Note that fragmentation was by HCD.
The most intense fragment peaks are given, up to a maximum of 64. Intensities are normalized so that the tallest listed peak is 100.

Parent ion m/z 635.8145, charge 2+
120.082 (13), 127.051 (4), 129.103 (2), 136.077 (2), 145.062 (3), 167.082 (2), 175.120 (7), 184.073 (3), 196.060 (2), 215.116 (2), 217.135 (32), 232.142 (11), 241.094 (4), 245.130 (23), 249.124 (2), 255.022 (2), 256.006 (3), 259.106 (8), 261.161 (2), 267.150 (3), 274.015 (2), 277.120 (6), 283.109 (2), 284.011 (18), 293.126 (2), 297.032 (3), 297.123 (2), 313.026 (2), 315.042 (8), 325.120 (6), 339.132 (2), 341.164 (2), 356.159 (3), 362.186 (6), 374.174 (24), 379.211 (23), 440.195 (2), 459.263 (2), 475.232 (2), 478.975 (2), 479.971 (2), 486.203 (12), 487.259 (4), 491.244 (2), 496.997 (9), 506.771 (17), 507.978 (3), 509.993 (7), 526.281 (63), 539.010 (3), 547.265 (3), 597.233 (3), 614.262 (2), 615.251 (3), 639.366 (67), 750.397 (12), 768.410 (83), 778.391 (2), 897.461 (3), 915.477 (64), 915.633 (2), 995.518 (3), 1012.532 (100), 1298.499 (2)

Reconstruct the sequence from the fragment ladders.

Precursor m/z 635.8145 at 2+ works out to 1269.614 Da neutral mass.

The y series is read from the C-terminus and starts from water plus a proton (19.018):
y1 175.120: +156.102 = R
y2 232.142: +57.022 = G
y3 379.211: +147.069 = F
y4 526.281: +147.070 = F
y5 639.366: +113.085 = L/I
y6 768.410: +129.044 = E
y7 915.477: +147.067 = F
y8 1012.532: +97.055 = P
The gap from the last y ion to the whole peptide (MH+) is 258.09, which corresponds to a gap consistent with E + E

Beginning at a proton (1.007), read the b ions from the N-terminus:
b2 145.062: +144.055 = a gap consistent with G + S
b3 259.106: +114.044 = N
b4 356.159: +97.053 = P

These steps get as far as <144.055>NPFELFFGR, leaving the gaps open. Read L as L or I.

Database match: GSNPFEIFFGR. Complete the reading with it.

GS weighs 144.053, for the gap of 144.055.
The peptide's calculated mass is 1269.614 Da.

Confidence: confident
Peak assignments: 175.120 y(1)+, 232.142 y(2)+, 379.211 y(3)+, 526.281 y(4)+, 639.366 y(5)+, 768.410 y(6)+, 915.477 y(7)+, 1012.532 y(8)+, 506.771 y(8)++, 145.062 b(2)+, 259.106 b(3)+, 356.159 b(4)+, 215.116 y(2)-NH3+, 362.186 y(3)-NH3+, 750.397 y(6)-H2O+, 897.461 y(7)-H2O+, 127.051 b(2)-H2O+, 241.094 b(3)-H2O+, 339.132 b(4)-NH3+, 486.203 b(5)-NH3+, 614.262 b(6)-H2O+, 615.251 b(6)-NH3+, 217.135 int(PF-CO), 245.130 int(PF), 249.124 int(FE-CO), 261.161 int(IF), 277.120 int(FE), 374.174 int(PFE), 487.259 int(PFEI), 120.082 immonium F